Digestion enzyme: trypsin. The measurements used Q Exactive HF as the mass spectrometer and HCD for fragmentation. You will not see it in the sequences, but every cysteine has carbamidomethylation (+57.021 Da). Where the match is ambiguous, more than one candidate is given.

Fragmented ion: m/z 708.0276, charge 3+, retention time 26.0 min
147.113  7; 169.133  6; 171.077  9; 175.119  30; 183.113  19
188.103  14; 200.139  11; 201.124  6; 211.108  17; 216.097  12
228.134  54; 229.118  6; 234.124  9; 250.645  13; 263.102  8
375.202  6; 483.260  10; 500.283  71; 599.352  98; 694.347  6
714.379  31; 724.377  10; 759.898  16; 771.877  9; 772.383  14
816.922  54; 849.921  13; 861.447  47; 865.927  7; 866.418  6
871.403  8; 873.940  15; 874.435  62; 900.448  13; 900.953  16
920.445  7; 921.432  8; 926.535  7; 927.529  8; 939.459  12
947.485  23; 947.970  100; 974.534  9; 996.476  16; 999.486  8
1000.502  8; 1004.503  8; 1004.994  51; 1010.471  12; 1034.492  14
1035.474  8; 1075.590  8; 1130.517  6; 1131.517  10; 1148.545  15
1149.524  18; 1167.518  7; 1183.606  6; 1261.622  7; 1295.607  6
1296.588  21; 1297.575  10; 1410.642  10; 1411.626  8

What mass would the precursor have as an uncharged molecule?
2121.061 Da, the result of (m/z minus 1.00728) times 3.

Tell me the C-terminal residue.
The residue is arginine (R).

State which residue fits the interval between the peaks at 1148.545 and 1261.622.
Here the gap is 113.077, a match for leucine or isoleucine (L/I) with its residue mass of 113.084.

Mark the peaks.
{"y1": 175.119, "a2": 200.139, "int VE-CO": 201.124, "b2-NH3": 211.108, "b2": 228.134, "int VE": 229.118, "y4^2": 250.645, "int FN(deam)": 263.102, "b3": 375.202, "y4-NH3": 483.260, "y4": 500.283, "y5": 599.352, "y6": 714.379, "y12^2": 724.377, "y13^2": 759.898, "y14^2": 816.922, "y7": 861.447, "y15-NH3^2": 865.927, "y15^2": 874.435, "b16-H2O^2": 900.953, "y16-NH3^2": 939.459, "y16^2": 947.970, "y8": 974.534, "y17-NH3^2": 996.476, "y17^2": 1004.994, "y9": 1075.590, "b10-H2O": 1130.517, "b10-NH3": 1131.517, "b10": 1148.545, "b11": 1261.622}

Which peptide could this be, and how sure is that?
INFN(deam)NATRDTIFDVPVER
Confidence in the match: 0.98
Also possible: none

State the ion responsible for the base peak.
m/z 947.970: y16^2, the last 16 residues (FNNATRDTIFDVPVER), charge 2+.

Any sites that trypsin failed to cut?
The count is 1, after R8.

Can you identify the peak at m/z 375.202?
What appears at m/z 375.202 is b3, namely the first 3 residues (INF), charge 1+.

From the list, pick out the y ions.
y1, y4, y5, y6, y7, y8, y9, y12, y13, y14, y15, y16 and y17.